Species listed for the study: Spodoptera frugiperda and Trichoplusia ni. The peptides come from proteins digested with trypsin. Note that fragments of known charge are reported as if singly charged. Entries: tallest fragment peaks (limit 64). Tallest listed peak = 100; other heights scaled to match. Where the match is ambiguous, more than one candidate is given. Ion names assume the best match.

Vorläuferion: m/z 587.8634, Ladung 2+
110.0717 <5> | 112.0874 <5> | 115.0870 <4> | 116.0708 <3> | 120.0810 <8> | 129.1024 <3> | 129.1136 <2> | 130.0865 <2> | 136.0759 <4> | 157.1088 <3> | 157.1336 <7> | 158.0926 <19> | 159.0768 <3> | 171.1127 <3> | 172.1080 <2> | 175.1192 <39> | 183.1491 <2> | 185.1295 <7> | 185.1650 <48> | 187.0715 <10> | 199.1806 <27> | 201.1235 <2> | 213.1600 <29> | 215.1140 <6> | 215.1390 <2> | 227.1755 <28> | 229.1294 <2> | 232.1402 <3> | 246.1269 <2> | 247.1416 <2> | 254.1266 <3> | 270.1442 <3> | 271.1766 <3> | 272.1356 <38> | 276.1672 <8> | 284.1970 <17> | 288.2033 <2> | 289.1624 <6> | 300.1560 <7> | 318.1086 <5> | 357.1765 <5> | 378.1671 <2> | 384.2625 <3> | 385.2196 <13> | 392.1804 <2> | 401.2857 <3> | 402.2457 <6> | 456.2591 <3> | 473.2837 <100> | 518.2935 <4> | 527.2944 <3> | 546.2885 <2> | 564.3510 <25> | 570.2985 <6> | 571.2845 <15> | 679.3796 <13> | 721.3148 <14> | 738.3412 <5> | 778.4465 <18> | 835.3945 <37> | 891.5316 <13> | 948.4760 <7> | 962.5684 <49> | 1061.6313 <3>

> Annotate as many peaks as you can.
y8+ at 962.57, a2+ at 185.17, y1+ at 175.12, b2+ at 213.16, y4+ at 564.35, y1-NH3+ at 158.09, y6+ at 778.45, b3+ at 284.20, y5+ at 679.38, y7+ at 891.53, imm R-NH3 at 112.09, imm Y at 136.08, y1-H2O+ at 157.11, y9+ at 1061.63, y2-NH3+ at 271.18, y3-NH3+ at 384.26, y3+ at 401.29, y2+ at 288.20, int. DYL at 392.18, int. VDY at 378.17, imm R at 129.11

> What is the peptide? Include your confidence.
LVALVDYLIR
How sure: 0.99

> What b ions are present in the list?
b2 and b3.

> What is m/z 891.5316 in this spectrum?
m/z 891.5316 represents y7+, namely the last 7 residues (LVDYLIR), charge 1+.

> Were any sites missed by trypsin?
Count: 0.